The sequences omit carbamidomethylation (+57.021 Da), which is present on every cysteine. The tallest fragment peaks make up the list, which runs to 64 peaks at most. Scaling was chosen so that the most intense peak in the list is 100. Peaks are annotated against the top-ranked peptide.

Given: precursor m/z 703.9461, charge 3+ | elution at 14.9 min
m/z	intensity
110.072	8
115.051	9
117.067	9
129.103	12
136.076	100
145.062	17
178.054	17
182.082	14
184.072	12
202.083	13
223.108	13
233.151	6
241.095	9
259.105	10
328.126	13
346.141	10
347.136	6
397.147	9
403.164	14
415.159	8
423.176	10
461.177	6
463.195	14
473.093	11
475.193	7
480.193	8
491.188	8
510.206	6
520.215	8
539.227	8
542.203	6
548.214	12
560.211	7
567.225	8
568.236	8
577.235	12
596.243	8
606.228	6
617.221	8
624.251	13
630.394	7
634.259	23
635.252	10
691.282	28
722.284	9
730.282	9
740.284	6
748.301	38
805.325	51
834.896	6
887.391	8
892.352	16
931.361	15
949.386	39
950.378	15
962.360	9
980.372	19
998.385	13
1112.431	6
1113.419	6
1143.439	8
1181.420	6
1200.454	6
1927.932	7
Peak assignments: y1 (182.08), y4 (463.20), y5 (520.22), y6 (577.24), y7 (634.26), y8 (691.28), y9 (748.30), y10 (805.33), y10++ (403.16), y11 (892.35), y12 (949.39), y12++ (475.19), y13 (1112.43), b2 (145.06), b3 (202.08), b4 (259.11), b5 (346.14), b7 (596.24), b9 (740.28), b13 (998.39), y9-H2O (730.28), y12-H2O (931.36), b3-H2O (184.07), b4-H2O (241.10), b5-H2O (328.13), b6-H2O (415.16), b8-H2O (635.25), b9-H2O (722.28), b13-H2O (980.37), b14-H2O (1143.44), b15-H2O (1200.45), a2 (117.07), a7 (568.24), int. GG (115.05), immonium H (110.07), immonium Y (136.08)
ID: GSGGSSYGSGGGSYGSGGGGGGHGSY (confidence 99%)
Modified residues: none
Formula: C84H116N28O37
Monoisotopic mass: 2108.8056 Da
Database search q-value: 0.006

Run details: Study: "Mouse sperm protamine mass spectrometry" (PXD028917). The sample comes from Mus musculus. Digestion enzyme: chymotrypsin. Acquisition was done on Q Exactive.